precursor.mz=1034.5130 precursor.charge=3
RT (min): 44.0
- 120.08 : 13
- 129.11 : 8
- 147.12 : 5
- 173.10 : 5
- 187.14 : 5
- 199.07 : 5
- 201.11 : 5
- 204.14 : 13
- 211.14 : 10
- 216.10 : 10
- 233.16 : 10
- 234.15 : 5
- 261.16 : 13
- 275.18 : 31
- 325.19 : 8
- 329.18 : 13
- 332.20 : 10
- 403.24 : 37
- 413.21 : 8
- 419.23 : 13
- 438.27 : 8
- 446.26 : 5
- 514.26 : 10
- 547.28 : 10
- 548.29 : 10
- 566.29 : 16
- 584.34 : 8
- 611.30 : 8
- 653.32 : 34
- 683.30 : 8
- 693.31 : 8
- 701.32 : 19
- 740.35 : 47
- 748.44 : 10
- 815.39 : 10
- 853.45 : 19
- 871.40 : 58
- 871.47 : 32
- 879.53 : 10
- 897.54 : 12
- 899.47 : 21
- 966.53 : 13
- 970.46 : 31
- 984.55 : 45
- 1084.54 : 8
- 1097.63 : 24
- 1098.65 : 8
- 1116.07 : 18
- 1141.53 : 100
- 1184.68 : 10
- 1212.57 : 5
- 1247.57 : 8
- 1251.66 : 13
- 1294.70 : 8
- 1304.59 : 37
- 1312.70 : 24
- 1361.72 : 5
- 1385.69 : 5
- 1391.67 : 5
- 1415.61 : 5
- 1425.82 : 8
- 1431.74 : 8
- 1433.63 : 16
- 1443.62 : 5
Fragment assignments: imm. F 120.08 | y2 204.14 | internal SQ 216.10 | a2 233.16 | b2 261.16 | y3 275.18 | y4-NH3 329.18 | b3 332.20 | y5 403.24 | b4 419.23 | b5 547.28 | y6 566.29 | y7 653.32 | y8 740.35 | b9-H2O 853.45 | y9 871.40 | b9 871.47 | b10-H2O 966.53 | y10 970.46 | b10 984.55 | b11 1097.63 | y12 1141.53 | b12 1184.68 | y23-NH3++ 1212.57 | b13-H2O 1294.70 | y13 1304.59 | b13 1312.70 | y27++ 1385.69 | y14-H2O 1415.61 | b14 1425.82 | y14 1433.63
Interpretation: LFASQGGPIILSQIENEYGNVMSSYGAAGK
Match confidence: confident
Modifications: none | Chemical formula: C137H213N35O45S | Monoisotopic mass: 3100.5176 Da | Protein: Beta-galactosidase (CEY00_Acc12936, A0A2R6QUL1) | Observed mass: 3100.517 Da

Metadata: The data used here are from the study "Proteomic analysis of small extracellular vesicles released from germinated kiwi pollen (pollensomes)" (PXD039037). The analysed material came from Actinidia chinensis. Extracellular vesicles (pollensomes) were isolated from the medium of kiwi pollen germinated in vitro and profiled by proteomics. The aim was to characterise the vesicle proteome and its markers such as ALIX homolog. Conditions of this sample: material: extracellular vesicles from pollen; treatment: germinated pollen; medium: germination medium (10% sucrose, boric acid, calcium nitrate). Peptides were generated by digestion with trypsin. These spectra were measured on TripleTOF 6600.